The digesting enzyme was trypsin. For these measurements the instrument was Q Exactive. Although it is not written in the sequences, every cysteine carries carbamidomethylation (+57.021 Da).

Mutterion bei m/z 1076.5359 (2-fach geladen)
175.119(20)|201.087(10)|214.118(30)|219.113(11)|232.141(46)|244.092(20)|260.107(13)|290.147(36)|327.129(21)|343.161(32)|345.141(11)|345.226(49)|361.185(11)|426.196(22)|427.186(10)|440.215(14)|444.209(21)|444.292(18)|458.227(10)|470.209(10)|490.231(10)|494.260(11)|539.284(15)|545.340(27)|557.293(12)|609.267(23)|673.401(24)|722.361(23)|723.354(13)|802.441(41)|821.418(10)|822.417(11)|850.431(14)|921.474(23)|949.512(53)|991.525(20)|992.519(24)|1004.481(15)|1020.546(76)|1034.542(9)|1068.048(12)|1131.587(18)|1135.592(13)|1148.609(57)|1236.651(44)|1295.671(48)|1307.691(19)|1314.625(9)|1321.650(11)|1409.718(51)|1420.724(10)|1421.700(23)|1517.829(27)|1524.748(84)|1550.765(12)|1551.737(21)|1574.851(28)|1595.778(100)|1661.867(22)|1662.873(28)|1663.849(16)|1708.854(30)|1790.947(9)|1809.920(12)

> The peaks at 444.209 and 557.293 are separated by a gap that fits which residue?
For a gap of 113.084, the match is leucine or isoleucine (L/I), with residue mass 113.084.

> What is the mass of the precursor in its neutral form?
2151.057 Da [(m/z − 1.00728) × 2].

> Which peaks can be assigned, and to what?
- 175.119: y1 +R
- 232.141: y2 +G
- 345.226: y3 +L
- 444.292: y4 +V
- 545.340: y5 +T
- 673.401: y6 +Q
- 802.441: y7 +E
- 949.512: y8 +F
- 1020.546: y9 +A
- 1148.609: y10 +Q
- 1295.671: y11 +F
- 1409.718: y12 +N
- 1524.748: y13 +D
- 1595.778: y14 +A
- 1708.854: y15 +L
- 1809.920: y16 +T
- 214.118: b2 +VN
- 343.161: b3 +E
- 444.209: b4 +T
- 557.293: b5 +L
- 1004.481: b9
- 1131.587: y10-NH3
- 426.196: b4-H2O
- 427.186: b4-NH3
- 539.284: b5-H2O
- 219.113: internal AF
- 244.092: internal NE
- 327.129: internal NET-H2O
- 345.141: internal NET
- 458.227: internal NETL

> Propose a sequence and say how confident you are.
#1 VNETLADNFQAFEQTVLGR 99%
Likely also present: GMALNLETDNVGIVIFGDDR (2+), giving b3 260.107, y2 290.147, y5 609.267, y7 821.418, y9 991.525